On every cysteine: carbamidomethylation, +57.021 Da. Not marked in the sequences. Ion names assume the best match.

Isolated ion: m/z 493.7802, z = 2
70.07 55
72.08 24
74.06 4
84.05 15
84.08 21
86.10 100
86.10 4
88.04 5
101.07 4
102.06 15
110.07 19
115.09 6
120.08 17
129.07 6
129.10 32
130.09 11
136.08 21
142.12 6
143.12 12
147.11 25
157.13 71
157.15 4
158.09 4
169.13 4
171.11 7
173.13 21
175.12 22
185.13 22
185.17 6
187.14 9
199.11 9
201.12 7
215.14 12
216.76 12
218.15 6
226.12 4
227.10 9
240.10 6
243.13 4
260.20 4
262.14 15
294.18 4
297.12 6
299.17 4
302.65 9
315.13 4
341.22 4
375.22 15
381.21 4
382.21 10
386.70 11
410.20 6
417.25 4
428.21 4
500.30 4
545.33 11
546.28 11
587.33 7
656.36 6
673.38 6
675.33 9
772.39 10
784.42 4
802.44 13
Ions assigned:
  86.10 imm. L/I
  157.13 a2
  129.10 y1-H2O
  147.11 y1
  185.13 b2
  84.08 imm. K-NH3
  102.06 imm. E
  375.22 y3
  84.05 imm. E-H2O
  262.14 y2
  802.44 y7
  130.09 y1-NH3
  545.33 y5
  656.36 y6-NH3
  673.38 y6
  297.12 internal EQG-H2O
  88.04 imm. D
  784.42 y7-H2O
  428.21 internal LEQG
  101.07 imm. Q
  299.17 internal QGI
  315.13 internal EQG
Best candidate: ALEQGIIDK
Estimated confidence: confident
Chemical formula: C43H75N11O15
Calculated monoisotopic mass: 985.5444 Da
Precursor mass error: +1.5 ppm
Cleavages seen: 6 of 8
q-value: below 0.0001
Protein: Expressed conserved protein (EmuJ_000701500, A0A068Y8B9)
Residues: 3091-3099
Species: Echinococcus multilocularis
Precursor neutral mass: 985.546 Da
Residues the ladder does not order: A1-L2, G5-I6

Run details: The biological material was derived from Echinococcus multilocularis. Digestion: trypsin. Which fragmentation method? HCD.